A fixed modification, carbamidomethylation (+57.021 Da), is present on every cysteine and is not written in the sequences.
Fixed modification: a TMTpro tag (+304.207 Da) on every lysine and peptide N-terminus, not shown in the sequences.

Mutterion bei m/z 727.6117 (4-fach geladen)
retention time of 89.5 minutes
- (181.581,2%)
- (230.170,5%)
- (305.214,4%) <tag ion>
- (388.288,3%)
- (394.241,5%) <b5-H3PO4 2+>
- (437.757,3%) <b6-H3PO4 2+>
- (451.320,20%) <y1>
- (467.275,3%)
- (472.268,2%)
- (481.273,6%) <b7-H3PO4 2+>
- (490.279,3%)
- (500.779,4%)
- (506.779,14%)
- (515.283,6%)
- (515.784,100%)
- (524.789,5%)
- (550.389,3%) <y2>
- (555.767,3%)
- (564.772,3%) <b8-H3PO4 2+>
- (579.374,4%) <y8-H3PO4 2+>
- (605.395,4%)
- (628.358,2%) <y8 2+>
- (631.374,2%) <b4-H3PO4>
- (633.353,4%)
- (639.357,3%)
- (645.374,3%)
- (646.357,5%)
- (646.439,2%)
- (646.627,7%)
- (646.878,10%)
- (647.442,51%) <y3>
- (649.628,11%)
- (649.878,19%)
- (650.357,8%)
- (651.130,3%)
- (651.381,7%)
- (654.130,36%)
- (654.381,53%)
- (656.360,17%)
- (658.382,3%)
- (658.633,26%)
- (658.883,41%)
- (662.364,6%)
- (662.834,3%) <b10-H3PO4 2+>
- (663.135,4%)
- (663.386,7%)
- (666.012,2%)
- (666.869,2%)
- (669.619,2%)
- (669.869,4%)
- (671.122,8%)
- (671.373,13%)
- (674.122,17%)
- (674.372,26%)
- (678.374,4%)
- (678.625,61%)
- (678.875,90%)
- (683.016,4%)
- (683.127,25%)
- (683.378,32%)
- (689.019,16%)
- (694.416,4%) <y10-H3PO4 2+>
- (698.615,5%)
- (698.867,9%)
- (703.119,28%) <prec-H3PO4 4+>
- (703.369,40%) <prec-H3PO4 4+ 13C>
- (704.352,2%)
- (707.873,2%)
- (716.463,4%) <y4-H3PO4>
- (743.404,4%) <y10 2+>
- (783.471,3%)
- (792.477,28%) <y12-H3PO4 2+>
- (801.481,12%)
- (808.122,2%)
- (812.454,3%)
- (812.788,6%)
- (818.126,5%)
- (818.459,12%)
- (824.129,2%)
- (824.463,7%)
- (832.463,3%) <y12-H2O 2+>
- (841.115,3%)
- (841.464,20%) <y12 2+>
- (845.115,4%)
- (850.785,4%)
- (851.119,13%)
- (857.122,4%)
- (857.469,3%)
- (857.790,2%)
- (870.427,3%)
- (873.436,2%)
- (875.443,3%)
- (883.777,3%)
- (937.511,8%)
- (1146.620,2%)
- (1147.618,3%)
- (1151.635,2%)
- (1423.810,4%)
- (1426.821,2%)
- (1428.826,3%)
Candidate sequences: {"GS(ph)LSRSSS(ph)PVTELTARS(ph)PVK": "weak", "GSLS(ph)RSSS(ph)PVTELTARS(ph)PVK": "weak"}
Protein: Serine/arginine repetitive matrix protein 2 (Srrm2, Q8BTI8) | Residues: 1061-1080

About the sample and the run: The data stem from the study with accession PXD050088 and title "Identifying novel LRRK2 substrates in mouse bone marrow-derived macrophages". Species of origin: Mus musculus. Experimental condition: material: bone marrow-derived macrophages. Proteolysis was carried out with trypsin. The measurements used Orbitrap Eclipse as the mass spectrometer and HCD for fragmentation.